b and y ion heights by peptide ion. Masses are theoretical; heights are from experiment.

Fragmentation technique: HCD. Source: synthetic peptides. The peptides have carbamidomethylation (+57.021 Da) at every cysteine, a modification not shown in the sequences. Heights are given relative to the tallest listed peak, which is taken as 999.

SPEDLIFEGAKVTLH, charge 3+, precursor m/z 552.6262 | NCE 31
156.0768	999	y1
185.0921	479	b2
269.1608	104	y2
299.1896	42	y5^2+
314.1347	167	b3
334.7081	21	y6^2+
363.2189	291	y7^2+
370.2085	125	y3
427.7402	125	y8^2+
429.1616	208	b4
469.2769	167	y4
501.2744	625	y9^2+
542.2457	167	b5
557.8164	458	y10^2+
597.3719	104	y5
614.3585	229	y11^2+
655.3297	104	b6
668.4090	42	y6
671.8719	479	y12^2+
725.4304	291	y7
736.3932	479	y13^2+
784.9196	83	y14^2+
802.3981	21	b7
854.4730	187	y8
1001.5414	291	y9
1114.6255	42	y10

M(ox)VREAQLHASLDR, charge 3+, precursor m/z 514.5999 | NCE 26
175.1190	296	y1
247.1111	55	b2
349.6826	611	y6^2+
366.1789	185	b6^2+
403.2299	55	y3
406.2247	130	y7^2+
422.7209	55	b7^2+
490.2620	462	y4
491.2504	647	b8^2+
505.7725	111	y9^2+
526.7689	333	b9^2+
532.2548	55	b4
561.2991	999	y5
570.2849	111	b10^2+
603.2919	55	b5
648.3444	19	y11^2+
684.3405	462	b12^2+
698.3580	389	y6
731.3505	370	b6
811.4421	55	y7
844.4346	592	b7

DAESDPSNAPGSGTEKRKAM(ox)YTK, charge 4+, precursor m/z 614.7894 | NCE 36
147.1128	40	y1
187.0713	440	b2
248.1605	40	y2
316.1139	190	b3
403.1460	40	b4
411.2238	30	y3
518.1729	90	b5
521.2973	40	y8^2+
523.9399	380	y14^3+
547.6190	30	y15^3+
558.2592	20	y4
636.3425	10	y10^2+
646.9949	260	y18^3+
664.8532	50	y11^2+
685.3372	20	y19^3+
702.2577	30	b7
708.3692	60	y12^2+
736.8799	240	y13^2+
757.3913	20	y6
785.4063	999	y14^2+
816.3006	50	b8
820.9249	130	y15^2+
877.9464	80	y16^2+
887.3377	20	b9
921.4623	100	y17^2+
969.9887	50	y18^2+

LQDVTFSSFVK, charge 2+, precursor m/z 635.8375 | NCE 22
147.1128	60	y1
242.1499	999	b2
246.1812	30	y2
357.1768	340	b3
393.2496	20	y3
456.2453	190	b4
480.2816	50	y4
557.2930	50	b5
567.3137	110	y5
579.2955	200	y10^2+
704.3614	20	b6
714.3821	150	y6
815.4298	410	y7
914.4982	140	y8
1029.5251	899	y9
1124.5623	10	b10
1157.5837	20	y10

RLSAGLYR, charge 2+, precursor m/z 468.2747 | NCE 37
175.1190	999	y1
243.1452	20	b5^2+
270.1924	30	b2
338.1823	80	y2
357.2245	30	b3
428.2616	50	b4
451.2664	50	y3
485.2831	569	b5
508.2878	130	y4
579.3250	160	y5
598.3671	809	b6
666.3569	719	y6
761.4304	230	b7
779.4410	589	y7